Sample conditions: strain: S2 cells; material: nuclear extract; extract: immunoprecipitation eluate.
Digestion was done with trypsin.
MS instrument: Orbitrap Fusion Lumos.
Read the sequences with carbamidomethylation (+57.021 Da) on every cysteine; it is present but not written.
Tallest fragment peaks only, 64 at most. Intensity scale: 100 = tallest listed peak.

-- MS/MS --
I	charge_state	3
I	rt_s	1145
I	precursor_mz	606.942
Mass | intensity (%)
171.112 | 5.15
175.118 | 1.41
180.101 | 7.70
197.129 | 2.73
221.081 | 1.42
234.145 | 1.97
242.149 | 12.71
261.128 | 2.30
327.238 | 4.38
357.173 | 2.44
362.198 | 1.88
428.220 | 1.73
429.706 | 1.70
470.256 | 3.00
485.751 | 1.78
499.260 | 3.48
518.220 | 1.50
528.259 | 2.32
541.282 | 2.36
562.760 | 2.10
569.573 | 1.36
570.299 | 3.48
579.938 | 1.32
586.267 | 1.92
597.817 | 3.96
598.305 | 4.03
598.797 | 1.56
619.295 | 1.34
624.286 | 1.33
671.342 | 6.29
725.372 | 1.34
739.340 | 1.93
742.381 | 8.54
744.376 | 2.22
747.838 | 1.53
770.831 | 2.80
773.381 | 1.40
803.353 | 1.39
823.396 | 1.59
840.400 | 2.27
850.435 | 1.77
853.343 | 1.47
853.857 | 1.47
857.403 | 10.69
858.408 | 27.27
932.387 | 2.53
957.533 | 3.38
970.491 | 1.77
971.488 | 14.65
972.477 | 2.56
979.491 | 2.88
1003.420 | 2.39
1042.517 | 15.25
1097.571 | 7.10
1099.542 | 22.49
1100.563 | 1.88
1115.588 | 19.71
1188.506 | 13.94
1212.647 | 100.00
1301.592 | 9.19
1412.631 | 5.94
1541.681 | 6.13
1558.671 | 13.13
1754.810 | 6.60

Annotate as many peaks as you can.
y1+ +R (175.12), y4+ +HTQ (541.28), y6+ +M[Oxidation]D (803.35), y7+ +E (932.39), y8+ +A (1003.42), y10+ +GQ (1188.51), y11+ +L (1301.59), y13+ +EQ (1558.67), b2+ +IM[Oxidation] (261.13), b4+ +EQ (518.22), y12-NH3+ (1412.63), y13-NH3+ (1541.68), y13-H2O++ (770.83), b2-CH4SO+ (197.13)

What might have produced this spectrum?
#1 IM[Oxidation]EQLGQAEM[Oxidation]DHTQR	0.99
Likely co-fragmented peptide: LGALDATAHQSK, charge 2, m/z 606.32; its peaks: b2+ (171.11), y2+ (234.15), b3+ (242.15), y4+ (499.26), y5+ (570.30), y6+ (671.34), y7+ (742.38), b9+ (850.44), y8+ (857.40), y9+ (970.49)